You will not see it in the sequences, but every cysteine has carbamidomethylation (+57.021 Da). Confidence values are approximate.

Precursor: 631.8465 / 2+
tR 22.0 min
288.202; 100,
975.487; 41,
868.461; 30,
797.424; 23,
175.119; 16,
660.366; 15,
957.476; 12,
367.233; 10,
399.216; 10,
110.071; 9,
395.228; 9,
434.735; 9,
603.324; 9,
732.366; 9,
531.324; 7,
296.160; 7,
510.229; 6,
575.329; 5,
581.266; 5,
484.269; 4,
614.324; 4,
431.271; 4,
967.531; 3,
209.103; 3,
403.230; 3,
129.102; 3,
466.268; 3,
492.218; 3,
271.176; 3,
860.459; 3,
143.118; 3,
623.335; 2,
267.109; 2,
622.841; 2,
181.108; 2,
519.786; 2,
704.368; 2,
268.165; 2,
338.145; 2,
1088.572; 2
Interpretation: [Gln->pyro-Glu]-QLAVAHEKDIR 0.99
Theoretical neutral mass: 1261.6779 Da; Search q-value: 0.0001; Protein match: Electron transfer flavoprotein-ubiquinone oxidoreductase, mitochondrial (ETFDH, Q16134); Protein positions: 89-99; Protein's organism: Homo sapiens; Neutral mass: 1261.678 Da; Order taken from the database: Q1-L2
Fragment assignments:
110.071  immonium H
175.119  y1
181.108  internal AH-CO
209.103  internal AH
267.109  internal HE
268.165  a3
271.176  y2-NH3
288.202  y2
296.160  b3
338.145  internal AHE
367.233  a4
395.228  b4
399.216  y6^2
403.230  y3
434.735  y7^2
466.268  b5
484.269  y8^2
510.229  internal HEKD
519.786  y9^2
531.324  y4
575.329  a6
603.324  b6
622.841  p-H2O^2
623.335  p-NH3^2
660.366  y5
704.368  a7
732.366  b7
797.424  y6
860.459  b8
868.461  y7
957.476  b9-H2O
967.531  y8
975.487  b9
1088.572  b10

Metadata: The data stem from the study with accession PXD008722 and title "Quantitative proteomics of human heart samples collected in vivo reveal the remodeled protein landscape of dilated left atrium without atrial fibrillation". The sample under study is from Homo sapiens. The sample: material: right atrium biopsy; clinical group: mitral valve regurgitation; fraction: 10. Protease used: trypsin. The fragmentation method was HCD, and the measurements were made on Q Exactive.